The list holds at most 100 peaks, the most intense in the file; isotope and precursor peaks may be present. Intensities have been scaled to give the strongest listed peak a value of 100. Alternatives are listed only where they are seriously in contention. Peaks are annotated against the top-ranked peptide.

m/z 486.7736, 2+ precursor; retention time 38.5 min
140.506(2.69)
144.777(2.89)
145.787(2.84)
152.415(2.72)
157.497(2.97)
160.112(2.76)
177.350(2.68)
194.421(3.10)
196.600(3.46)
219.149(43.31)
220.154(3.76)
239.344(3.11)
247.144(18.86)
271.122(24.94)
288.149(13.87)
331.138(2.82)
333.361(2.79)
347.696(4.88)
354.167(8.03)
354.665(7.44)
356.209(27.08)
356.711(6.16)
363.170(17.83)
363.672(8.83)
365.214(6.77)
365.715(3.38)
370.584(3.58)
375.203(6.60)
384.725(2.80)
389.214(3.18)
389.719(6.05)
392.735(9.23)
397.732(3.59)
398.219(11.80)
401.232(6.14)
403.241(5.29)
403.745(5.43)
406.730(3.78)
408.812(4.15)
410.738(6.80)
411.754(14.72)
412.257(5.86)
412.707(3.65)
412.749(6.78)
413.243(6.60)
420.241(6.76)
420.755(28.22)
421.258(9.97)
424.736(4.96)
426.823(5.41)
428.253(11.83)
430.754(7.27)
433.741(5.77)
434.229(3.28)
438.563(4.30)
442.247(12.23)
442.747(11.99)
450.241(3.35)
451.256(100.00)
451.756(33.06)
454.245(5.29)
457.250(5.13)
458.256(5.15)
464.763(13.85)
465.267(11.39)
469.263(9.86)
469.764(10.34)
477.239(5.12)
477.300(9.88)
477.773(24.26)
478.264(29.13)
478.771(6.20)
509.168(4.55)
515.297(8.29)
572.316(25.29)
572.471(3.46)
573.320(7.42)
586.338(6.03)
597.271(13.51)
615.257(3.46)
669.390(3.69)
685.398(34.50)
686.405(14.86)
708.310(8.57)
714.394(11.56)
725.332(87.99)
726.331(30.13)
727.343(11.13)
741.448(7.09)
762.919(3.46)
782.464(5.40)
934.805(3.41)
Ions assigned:
b2-NH3: 271.122
b2: 288.149
b6-NH3++: 347.696
b6++: 356.209
b6++ isotope: 356.711
b7-H2O++: 397.732
b7-NH3++: 398.219
b3: 401.232
b7++: 406.730
b8-NH3++: 433.741
b8++: 442.247
b8++ isotope: 442.747
b4: 458.256
precursor-H2O++: 477.773
precursor-NH3++: 478.264
precursor-NH3++ isotope: 478.771
y5: 515.297
y6: 572.316
y6 isotope: 573.320
y7: 685.398
y7 isotope: 686.405
Proposed peptides: {"MRLGPRTAA": "secure, 99%"}
Chemical formula: C40H73N15O11S; Precursor mass error: -0.8 ppm; Intensity explained: 28%; Bond coverage: 6 of 8; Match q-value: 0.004; Protein: Reticulocalbin-2 (RCN2, Q14257); Location: 1-9; Observed mass: 971.533 Da
Likely interfering peptide: FVQM[Oxidation]MTAK, 2+, precursor 486.24. Ions: b2 247.144, b3 375.203, y4 450.241, y5 597.271, y6 725.332

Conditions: Material from Homo sapiens was analysed. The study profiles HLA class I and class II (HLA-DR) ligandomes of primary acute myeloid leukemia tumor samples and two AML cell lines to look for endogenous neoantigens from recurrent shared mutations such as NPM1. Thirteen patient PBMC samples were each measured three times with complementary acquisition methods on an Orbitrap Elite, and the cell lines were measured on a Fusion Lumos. Sample details: material: peripheral blood mononuclear cells; clinical group: acute myeloid leukemia; extract: HLA-bound peptides (immunoprecipitation). Peptides analyzed as is, no protease digest. MS2 fragmentation method: CID.